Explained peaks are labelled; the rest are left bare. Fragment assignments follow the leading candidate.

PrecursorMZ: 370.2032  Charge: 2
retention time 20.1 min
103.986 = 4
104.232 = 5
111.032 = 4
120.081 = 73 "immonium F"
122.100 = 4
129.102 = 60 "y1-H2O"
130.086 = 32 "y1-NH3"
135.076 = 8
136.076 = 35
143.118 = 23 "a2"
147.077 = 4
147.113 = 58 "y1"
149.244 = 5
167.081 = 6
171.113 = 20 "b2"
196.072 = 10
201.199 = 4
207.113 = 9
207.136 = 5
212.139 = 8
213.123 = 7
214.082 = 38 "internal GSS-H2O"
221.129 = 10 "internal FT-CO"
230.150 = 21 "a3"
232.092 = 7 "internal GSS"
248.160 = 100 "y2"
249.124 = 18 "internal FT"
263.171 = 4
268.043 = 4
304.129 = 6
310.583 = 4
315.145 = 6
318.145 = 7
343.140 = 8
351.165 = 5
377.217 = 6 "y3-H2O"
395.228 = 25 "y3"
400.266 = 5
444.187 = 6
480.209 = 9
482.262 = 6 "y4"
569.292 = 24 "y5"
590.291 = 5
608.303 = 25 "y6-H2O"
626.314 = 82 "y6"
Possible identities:
* LGSSFTK, probability 99%
Elemental formula: C33H54N8O11
Share of listed intensity explained: 77%
Bond coverage: 6 of 6
From protein: UTP--glucose-1-phosphate uridylyltransferase (Ugp2, Q91ZJ5)
Measured neutral mass: 738.392 Da
Stretches of unproven order: none

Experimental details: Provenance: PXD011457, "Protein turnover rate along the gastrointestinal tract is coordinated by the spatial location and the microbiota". Sample: Mus musculus. Sample details: fraction: SAX fraction pH 11. Enzyme: trypsin. The fragmentation method was HCD.